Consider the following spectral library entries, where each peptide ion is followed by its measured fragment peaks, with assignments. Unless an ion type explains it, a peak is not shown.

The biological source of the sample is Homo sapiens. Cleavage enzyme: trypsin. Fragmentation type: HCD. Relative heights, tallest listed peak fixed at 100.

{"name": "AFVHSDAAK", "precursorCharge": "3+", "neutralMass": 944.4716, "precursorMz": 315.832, "mass": [110.072, 120.081, 129.103, 130.087, 147.113, 191.118, 209.140, 218.151, 219.115, 219.150, 237.135, 247.145, 289.188, 305.652, 340.126, 355.185, 364.191, 384.203, 404.214, 411.162, 428.721, 437.726, 491.247, 610.294, 628.306, 657.303, 728.339], "intensity": [13, 79, 17, 12, 18, 69, 5, 6, 10, 32, 22, 7, 17, 14, 6, 17, 100, 8, 7, 5, 5, 68, 56, 6, 53, 5, 7], "label": ["H immonium", "F immonium", "y1-H2O", "y1-NH3", "y1", "a2", "internal VH-CO", "y2", "b2", "internal FV-CO", "internal VH", "internal FV", "y3", "y6-H2O^2", "internal HSD", "y7-H2O^2", "y7^2", "internal FVH", "y4", "internal HSDA", "y8-H2O^2", "y8^2", "y5", "y6-H2O", "y6", "b6", "b7"]}
Assignment confidence: 99%